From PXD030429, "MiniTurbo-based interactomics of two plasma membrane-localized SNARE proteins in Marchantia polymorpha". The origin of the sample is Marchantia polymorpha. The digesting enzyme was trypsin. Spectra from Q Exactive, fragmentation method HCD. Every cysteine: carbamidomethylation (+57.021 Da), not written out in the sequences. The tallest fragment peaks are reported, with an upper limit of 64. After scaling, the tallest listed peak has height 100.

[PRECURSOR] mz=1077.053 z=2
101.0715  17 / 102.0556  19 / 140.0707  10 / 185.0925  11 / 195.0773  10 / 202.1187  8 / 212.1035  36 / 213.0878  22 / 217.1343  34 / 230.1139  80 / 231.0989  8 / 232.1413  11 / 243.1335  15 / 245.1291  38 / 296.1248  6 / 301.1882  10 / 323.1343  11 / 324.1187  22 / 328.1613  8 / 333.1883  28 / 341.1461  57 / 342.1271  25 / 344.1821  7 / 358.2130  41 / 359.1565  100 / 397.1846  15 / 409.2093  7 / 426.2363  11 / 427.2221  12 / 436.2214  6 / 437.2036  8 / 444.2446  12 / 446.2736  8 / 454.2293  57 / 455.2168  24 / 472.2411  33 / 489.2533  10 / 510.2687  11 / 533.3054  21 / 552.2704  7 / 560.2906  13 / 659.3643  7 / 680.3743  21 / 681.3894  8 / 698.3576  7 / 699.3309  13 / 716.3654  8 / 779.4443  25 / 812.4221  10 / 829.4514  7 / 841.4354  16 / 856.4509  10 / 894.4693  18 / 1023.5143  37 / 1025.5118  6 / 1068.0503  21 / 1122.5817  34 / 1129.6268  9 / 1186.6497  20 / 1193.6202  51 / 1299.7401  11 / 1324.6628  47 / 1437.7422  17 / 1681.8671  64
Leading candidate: QTELPFLMAVEDVFSITGR [very strong, 99%]
Mods: none; Molecular formula: C97H153N23O30S; Calculated mass: 2152.0874 Da; Share of listed intensity explained: 84%; Bond coverage: 15 of 18; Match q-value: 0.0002
Annotation: a1 (101.0715), E immonium (102.0556), a2 (202.1187), b2-18 (212.1035), b2-17 (213.0878), PF-28 internal (217.1343), b2 (230.1139), TE internal (231.0989), y2 (232.1413), EL internal (243.1335), PF internal (245.1291), y3 (333.1883), b3-18 (341.1461), b3-17 (342.1271), TEL internal (344.1821), LPF internal (358.2130), b3 (359.1565), a4 (444.2446), y4 (446.2736), b4-18 (454.2293), b4-17 (455.2168), b4 (472.2411), PFLM internal (489.2533), y5 (533.3054), b5-17 (552.2704), PFLMA internal (560.2906), PFLMAV internal (659.3643), y6 (680.3743), b6-18 (698.3576), b6-17 (699.3309), b6 (716.3654), y7 (779.4443), b7-17 (812.4221), b7 (829.4514), y15^2 (841.4354), y8 (894.4693), y9 (1023.5143), precursor-18^2 (1068.0503), y10 (1122.5817), y11 (1193.6202), y12 (1324.6628), y13 (1437.7422), y15 (1681.8671)